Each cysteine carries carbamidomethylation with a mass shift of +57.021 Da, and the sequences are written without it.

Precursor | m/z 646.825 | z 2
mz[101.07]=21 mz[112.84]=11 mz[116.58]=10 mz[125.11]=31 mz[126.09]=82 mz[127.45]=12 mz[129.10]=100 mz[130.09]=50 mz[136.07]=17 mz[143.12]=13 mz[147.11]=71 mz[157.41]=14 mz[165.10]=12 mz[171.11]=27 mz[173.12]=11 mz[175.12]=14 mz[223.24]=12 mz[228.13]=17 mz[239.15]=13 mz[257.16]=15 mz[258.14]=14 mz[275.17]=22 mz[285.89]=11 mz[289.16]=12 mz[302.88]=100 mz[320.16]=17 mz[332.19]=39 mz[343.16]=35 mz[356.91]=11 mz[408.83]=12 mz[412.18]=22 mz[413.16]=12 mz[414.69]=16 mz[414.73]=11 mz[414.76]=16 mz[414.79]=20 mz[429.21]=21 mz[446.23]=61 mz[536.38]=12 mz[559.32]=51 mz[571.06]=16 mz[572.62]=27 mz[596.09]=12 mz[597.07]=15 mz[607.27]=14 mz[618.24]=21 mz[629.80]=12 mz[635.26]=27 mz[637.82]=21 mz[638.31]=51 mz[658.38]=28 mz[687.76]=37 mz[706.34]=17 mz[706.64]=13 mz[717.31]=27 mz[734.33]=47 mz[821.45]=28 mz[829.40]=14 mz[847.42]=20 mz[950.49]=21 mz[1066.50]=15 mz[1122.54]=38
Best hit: [+42.0106]-KGDEYVINGQK (confidence 90%)
Elemental formula: C56H89N15O20
Monoisotopic mass: 1291.6408 Da
Explained intensity: 60%
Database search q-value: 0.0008
Protein match: Medium-chain specific acyl-CoA dehydrogenase, mitochondrial (Acadm, P45952)
Position in protein: 179-189
Species: Mus musculus
Neutral mass: 1291.635 Da
Explained peaks: 147.11 -> y1, 275.17 -> y2, 332.19 -> y3, 446.23 -> y4, 559.32 -> y5, 658.38 -> y6, 821.45 -> y7, 950.49 -> y8, 1122.54 -> y10, 171.11 -> b1, 228.13 -> b2, 343.16 -> b3, 635.26 -> b5, 734.33 -> b6, 847.42 -> b7, 129.10 -> y1-H2O, 130.09 -> y1-NH3, 257.16 -> y2-H2O, 258.14 -> y2-NH3, 429.21 -> y4-NH3, 618.24 -> b5-NH3, 717.31 -> b6-NH3, 829.40 -> b7-H2O, 143.12 -> a1, 607.27 -> a5, 706.34 -> a6, 637.82 -> precursor-H2O++, 638.31 -> precursor-NH3++, 101.07 -> imm. Q, 136.07 -> imm. Y

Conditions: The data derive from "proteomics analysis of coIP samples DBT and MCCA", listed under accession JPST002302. Organism(s): Mus musculus. Proteolysis was carried out with trypsin. Which instrument and fragmentation? Q Exactive and HCD.